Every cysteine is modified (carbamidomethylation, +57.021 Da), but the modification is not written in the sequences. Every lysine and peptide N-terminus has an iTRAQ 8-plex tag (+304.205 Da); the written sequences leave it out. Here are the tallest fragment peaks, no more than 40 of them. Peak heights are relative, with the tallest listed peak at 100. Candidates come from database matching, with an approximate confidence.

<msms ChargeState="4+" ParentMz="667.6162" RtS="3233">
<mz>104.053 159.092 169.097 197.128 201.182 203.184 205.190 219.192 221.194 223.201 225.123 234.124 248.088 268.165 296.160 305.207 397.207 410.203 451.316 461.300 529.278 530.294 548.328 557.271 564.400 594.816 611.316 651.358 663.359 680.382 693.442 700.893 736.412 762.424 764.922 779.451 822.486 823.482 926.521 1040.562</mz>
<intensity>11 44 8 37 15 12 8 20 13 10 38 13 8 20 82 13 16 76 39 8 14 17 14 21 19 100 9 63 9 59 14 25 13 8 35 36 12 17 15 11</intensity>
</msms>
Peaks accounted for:
451.316 y1 +K
564.400 y2 +L
693.442 y3 +E
822.486 y4 +E
530.294 b7^2
594.816 b8^2 +E
651.358 b9^2 +I
700.893 b10^2 +V
736.412 b11^2 +A
764.922 b12^2 +G
663.359 precursor-NH3^4
104.053 immonium M
159.092 immonium W
Peptide: RPQSSAQEIVAGMWEELK [99%]
Molecular formula: C103[13C]14H191N31[15N]2O35S
Precursor error: +1.7 ppm
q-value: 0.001

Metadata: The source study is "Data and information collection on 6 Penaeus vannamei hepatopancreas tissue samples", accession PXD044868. The analysed material came from Penaeus vannamei. Sample conditions: material: hepatopancreas; treatment: white spot syndrome virus infection; time: 12 h post infection. The proteins had been digested by trypsin. Instrument = Q Exactive HF.